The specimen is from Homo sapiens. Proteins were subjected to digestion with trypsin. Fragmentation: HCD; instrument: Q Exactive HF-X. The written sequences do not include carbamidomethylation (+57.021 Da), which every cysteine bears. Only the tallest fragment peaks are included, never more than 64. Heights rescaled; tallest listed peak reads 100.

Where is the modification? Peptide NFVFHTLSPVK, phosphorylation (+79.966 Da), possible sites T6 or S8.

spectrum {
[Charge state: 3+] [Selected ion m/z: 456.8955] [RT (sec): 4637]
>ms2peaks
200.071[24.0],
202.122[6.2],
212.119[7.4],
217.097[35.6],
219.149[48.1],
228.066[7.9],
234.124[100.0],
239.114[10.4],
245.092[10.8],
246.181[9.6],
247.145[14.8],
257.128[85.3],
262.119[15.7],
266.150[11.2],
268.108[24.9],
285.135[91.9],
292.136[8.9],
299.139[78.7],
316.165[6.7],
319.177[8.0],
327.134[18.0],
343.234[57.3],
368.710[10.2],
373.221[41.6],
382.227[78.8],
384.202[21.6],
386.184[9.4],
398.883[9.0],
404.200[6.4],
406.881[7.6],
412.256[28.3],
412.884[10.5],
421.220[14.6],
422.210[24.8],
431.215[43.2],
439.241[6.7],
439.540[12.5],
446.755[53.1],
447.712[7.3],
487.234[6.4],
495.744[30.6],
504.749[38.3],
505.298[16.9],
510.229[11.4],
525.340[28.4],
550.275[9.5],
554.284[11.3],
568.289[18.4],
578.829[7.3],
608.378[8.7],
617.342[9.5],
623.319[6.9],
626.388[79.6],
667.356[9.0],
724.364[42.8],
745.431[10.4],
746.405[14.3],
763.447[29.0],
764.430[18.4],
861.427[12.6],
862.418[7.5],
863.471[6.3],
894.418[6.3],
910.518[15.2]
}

The ion evidence from y4+ at 510.229 and y5+ at 623.319 matches a modified S8 and not a modification on T6. The modified residue is S8: NFVFHTLS[Phospho]PVK.

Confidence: confident
Annotated peaks: 246.181 = y2+ +VK; 343.234 = y3+ +P; 510.229 = y4+ +S[Phospho]; 623.319 = y5+ +L; 724.364 = y6+ +T; 861.427 = y7+ +H; 431.215 = y7++; 504.749 = y8++ +F; 554.284 = y9++ +V; 262.119 = b2+ +NF; 412.256 = y4-H3PO4+; 525.340 = y5-H3PO4+; 626.388 = y6-H3PO4+; 763.447 = y7-H3PO4+; 382.227 = y7-H3PO4++; 422.210 = y7-H2O++; 910.518 = y8-H3PO4+; 495.744 = y8-H2O++; 505.298 = y9-H3PO4++; 578.829 = y10-H3PO4++; 245.092 = b2-NH3+; 421.220 = b7-H2O++; 234.124 = a2+; 219.149 = int. FV-CO; 239.114 = int. HT; 247.145 = int. FV; 285.135 = int. FH; 384.202 = int. VFH; 386.184 = int. FHT